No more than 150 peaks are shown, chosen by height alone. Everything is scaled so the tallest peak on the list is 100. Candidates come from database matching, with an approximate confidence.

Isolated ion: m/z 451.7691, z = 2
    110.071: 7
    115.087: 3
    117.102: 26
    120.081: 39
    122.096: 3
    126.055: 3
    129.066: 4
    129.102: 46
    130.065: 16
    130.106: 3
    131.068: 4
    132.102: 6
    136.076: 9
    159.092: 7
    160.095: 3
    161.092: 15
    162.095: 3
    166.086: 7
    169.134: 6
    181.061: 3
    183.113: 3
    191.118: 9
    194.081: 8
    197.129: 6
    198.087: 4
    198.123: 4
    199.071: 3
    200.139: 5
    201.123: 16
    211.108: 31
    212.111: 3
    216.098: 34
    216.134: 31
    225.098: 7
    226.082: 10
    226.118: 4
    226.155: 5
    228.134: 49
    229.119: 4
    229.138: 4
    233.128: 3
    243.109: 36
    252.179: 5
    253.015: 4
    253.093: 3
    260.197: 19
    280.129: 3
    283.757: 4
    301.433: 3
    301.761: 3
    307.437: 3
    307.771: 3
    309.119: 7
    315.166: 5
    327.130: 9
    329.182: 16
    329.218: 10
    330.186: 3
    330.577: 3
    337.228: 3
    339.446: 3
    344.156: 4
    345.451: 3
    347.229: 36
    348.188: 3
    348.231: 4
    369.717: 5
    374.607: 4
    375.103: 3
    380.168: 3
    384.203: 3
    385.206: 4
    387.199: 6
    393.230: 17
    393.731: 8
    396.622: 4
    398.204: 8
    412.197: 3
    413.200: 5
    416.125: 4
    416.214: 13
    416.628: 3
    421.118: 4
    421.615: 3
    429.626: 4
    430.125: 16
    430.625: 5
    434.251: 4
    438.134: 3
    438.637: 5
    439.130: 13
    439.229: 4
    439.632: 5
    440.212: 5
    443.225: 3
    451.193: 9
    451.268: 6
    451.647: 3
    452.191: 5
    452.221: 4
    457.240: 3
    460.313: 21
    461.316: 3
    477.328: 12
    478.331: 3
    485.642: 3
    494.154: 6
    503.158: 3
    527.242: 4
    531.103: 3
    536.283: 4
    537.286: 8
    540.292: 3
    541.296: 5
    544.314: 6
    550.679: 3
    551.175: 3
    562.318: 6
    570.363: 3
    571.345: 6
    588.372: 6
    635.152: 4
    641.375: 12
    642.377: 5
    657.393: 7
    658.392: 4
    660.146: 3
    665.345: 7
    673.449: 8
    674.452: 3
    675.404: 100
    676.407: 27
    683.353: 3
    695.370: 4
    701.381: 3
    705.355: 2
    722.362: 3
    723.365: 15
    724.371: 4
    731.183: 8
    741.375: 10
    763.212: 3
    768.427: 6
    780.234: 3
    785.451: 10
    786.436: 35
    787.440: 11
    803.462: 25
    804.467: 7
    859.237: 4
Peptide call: VQSQISKI (firm, 99%)
Modifications: none
Calculated mass: 901.5233 Da
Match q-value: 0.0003
Taxon: Homo sapiens
Precursor neutral mass: 901.524 Da
Peak annotations: y1 (132.102); a2 (200.139); b2-NH3 (211.108); b2-NH3 isotope (212.111); b2 (228.134); b2 isotope (229.138); y2 (260.197); b3 (315.166); int(SQI) (329.182); y3-H2O (329.218); int(SQI) isotope (330.186); int(QSQ) (344.156); y3 (347.229); y3 isotope (348.231); y7-H2O^2+ (393.230); y7-H2O^2+ isotope (393.731); int(SQIS) (416.214); b4 (443.225); int(QSQI) (457.240); y4 (460.313); y4 isotope (461.316); y5-H2O (570.363); y5-NH3 (571.345); y5 (588.372); y6-H2O (657.393); y6-H2O isotope (658.392); y6 (675.404); y6 isotope (676.407); y7-H2O (785.451); y7-NH3 (786.436); y7-NH3 isotope (787.440); y7 (803.462); y7 isotope (804.467)

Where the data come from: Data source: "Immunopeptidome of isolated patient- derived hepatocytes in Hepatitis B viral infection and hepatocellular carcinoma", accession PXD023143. The sample was prepared from Homo sapiens. The sample: extract: HLA-I bound peptides (immunoprecipitation). Proteolytic digestion was not part of the sample preparation. For these measurements the instrument was Orbitrap Fusion Lumos and fragmentation was done by HCD.